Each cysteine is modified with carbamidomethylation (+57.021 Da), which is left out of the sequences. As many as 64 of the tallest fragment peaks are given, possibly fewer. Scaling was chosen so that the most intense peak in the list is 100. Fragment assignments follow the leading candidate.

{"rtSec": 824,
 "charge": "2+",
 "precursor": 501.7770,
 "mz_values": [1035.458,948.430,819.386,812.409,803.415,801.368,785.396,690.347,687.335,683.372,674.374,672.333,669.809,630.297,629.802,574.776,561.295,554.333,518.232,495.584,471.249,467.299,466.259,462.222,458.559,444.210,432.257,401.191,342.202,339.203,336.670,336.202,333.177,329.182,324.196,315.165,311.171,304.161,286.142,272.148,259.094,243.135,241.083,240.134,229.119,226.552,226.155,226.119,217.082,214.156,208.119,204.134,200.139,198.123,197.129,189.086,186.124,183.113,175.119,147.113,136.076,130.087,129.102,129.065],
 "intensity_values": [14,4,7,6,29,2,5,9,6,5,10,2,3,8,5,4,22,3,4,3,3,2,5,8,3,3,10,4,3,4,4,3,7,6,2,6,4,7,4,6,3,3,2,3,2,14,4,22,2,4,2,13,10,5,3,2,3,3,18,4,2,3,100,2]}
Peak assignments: 147.113 y_1 | 204.134 y_2 | 333.177 y_3 | 462.222 y_4 | 561.295 y_5 | 674.374 y_6 | 803.415 y_7 | 466.259 y_8^2 | 200.139 b_2 | 329.182 b_3 | 129.102 y_1-H2O | 130.087 y_1-NH3 | 186.124 y_2-H2O | 315.165 y_3-H2O | 444.210 y_4-H2O | 785.396 y_7-H2O | 183.113 b_2-NH3 | 311.171 b_3-H2O | 342.202 int EIV
Plausible peptides:
* AKEIVEEGK (confidence 0.99)
Formula: C43H75N11O16
Monoisotopic mass: 1001.5393 Da
Mass error: +0.1 ppm
Bond coverage: 8 of 8
Source protein: Ribosome-recycling factor (frr, H9U9N7)
Location: 116-124
Taxon: Fervidobacterium pennivorans
Observed mass: 1001.539 Da

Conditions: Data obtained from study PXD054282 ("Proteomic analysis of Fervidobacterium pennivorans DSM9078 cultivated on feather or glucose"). Organism of origin: Fervidobacterium pennivorans DSM 9078. Sample details: strain: DSM 9078; genome: CP003260. Digested with trypsin. Measured on Orbitrap Exploris 480.